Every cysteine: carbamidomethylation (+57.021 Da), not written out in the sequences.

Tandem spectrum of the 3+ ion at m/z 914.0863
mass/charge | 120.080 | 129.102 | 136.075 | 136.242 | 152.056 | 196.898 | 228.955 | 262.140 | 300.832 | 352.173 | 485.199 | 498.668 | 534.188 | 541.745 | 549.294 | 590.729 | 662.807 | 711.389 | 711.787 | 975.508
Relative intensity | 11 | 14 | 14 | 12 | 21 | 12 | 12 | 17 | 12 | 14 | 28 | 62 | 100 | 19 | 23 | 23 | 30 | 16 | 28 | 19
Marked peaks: 534.19 b9(2+), 498.67 b8(2+), 662.81 b12-H3PO4(2+), 711.79 b12(2+), 485.20 b9-H3PO4(2+), 590.73 b10(2+), 541.75 b10-H3PO4(2+), 975.51 y9, 262.14 y2, 129.10 y1-H2O
Peptide call: RGS(ph)S(ph)PDVHALLEITEESDAVLVDK
Conf.: 90%
Share of listed intensity explained: 70%
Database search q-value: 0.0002
Protein: Caveolae-associated protein 1 (CAVIN1, Q6NZI2)
Protein positions: 363-386
Taxon: Homo sapiens

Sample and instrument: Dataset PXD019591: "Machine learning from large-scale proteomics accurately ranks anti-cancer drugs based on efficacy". Sample species: Homo sapiens. The sample: material: cancer cell line. Enzyme: trypsin. Run on Q Exactive Plus.